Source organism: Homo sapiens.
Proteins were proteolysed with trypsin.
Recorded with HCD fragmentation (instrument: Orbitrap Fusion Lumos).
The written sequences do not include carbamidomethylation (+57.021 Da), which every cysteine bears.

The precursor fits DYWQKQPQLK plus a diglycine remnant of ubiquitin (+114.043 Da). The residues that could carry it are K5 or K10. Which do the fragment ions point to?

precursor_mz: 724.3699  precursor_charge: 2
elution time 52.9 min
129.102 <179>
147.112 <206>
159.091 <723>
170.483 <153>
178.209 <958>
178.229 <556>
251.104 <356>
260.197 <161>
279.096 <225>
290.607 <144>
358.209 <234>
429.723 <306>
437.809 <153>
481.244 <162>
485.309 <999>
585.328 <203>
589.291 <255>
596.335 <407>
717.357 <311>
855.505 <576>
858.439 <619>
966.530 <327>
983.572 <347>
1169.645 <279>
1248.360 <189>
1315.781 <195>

Take y1 at 147.112, y2 at 260.197 and y4 at 485.309: this evidence fits K5 and not K10. K5 carries the modification: DYWQK[+114.0429]QPQLK.

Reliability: near certain, 99%
Peaks accounted for:
m/z 485.309: y4
m/z 159.091: imm(W)
m/z 855.505: y6
m/z 596.335: y5-NH3
m/z 251.104: a2
m/z 983.572: y7
m/z 966.530: y7-NH3
m/z 1169.645: y8
m/z 279.096: b2
m/z 147.112: y1
m/z 585.328: y8^2
m/z 129.102: y1-H2O
m/z 260.197: y2